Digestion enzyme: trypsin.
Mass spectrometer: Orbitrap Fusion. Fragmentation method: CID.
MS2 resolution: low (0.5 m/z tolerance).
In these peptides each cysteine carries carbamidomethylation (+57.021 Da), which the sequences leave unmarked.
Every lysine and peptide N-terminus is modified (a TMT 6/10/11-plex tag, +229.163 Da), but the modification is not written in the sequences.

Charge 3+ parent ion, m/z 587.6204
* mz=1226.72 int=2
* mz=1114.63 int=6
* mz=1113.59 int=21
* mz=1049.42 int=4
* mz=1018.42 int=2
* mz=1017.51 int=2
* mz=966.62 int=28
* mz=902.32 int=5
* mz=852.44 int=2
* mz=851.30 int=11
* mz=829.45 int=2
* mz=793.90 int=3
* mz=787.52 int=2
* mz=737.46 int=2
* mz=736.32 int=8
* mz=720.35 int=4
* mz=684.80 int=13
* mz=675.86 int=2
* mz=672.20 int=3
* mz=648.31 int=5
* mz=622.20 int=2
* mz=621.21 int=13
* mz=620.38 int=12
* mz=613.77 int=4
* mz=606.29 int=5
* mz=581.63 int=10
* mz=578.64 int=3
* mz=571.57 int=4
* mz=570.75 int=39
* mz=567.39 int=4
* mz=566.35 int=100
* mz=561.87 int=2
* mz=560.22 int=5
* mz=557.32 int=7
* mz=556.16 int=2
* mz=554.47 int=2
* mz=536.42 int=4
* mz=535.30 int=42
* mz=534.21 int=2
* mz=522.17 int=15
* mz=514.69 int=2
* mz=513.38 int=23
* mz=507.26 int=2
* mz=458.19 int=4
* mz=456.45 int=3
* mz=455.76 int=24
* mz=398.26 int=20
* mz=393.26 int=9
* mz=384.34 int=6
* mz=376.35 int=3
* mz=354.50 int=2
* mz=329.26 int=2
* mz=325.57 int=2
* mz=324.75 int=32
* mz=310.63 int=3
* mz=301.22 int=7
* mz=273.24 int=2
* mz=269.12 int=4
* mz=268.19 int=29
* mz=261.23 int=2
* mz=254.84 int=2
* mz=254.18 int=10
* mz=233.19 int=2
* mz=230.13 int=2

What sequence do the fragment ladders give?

The precursor has m/z 587.6204 and charge 3+, which gives a neutral mass of 1759.839 Da.

From a start of water plus a proton (19.018), the y ions read from the C-terminal end:
y 393.26: +374.24 = a gap of unknown composition
y 522.17: +128.91 = E
y 621.21: +99.04 = V
y 736.32: +115.11 = D
y 851.30: +114.98 = D
y 966.62: +115.32 = D
y 1113.59: +146.97 = F
y 1226.72: +113.13 = L/I
Last y ion to whole peptide (MH+): 534.13 = a gap of unknown composition

For the b series, read from the N-terminus and start from a proton (1.007):
b1 301.22: +300.21 = A with the terminal +229.16
b2 398.26: +97.04 = P
b3 535.30: +137.04 = H
b4 648.31: +113.01 = L/I

The steps fix APHLFDDDVE[374.24 Da], where a mass stands for residues that they leave open. Mass does not tell L from I, so L stands for either.

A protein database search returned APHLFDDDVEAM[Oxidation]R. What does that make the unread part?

AM[Oxidation]R weighs 374.174, for the gap of 374.24.
The whole peptide comes to 1759.840 Da, against 1759.839 measured.

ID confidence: 99%
Peak annotations:
| m/z | ion |
|---|---|
| 393.26 | y3 +AM[Oxidation]R |
| 522.17 | y4 +E |
| 621.21 | y5 +V |
| 736.32 | y6 +D |
| 851.30 | y7 +D |
| 966.62 | y8 +D |
| 1113.59 | y9 +F |
| 557.32 | y9^2 |
| 1226.72 | y10 +L |
| 613.77 | y10^2 |
| 301.22 | b1 +A |
| 398.26 | b2 +P |
| 535.30 | b3 +H |
| 268.19 | b3^2 |
| 648.31 | b4 +L |
| 324.75 | b4^2 |
| 455.76 | b6^2 +FD |
| 513.38 | b7^2 +D |
| 570.75 | b8^2 +D |
| 684.80 | b10^2 +VE |
| 720.35 | b11^2 +A |
| 793.90 | b12^2 +M[Oxidation] |
| 507.26 | a3 |
| 620.38 | b9^2 or a4 |
| 581.63 | p-H2O^3 |
| 536.42 | b3 isotope |
| 622.20 | y5 isotope |
| 737.46 | y6 isotope |
| 852.44 | y7 isotope |
| 1114.63 | y9 isotope |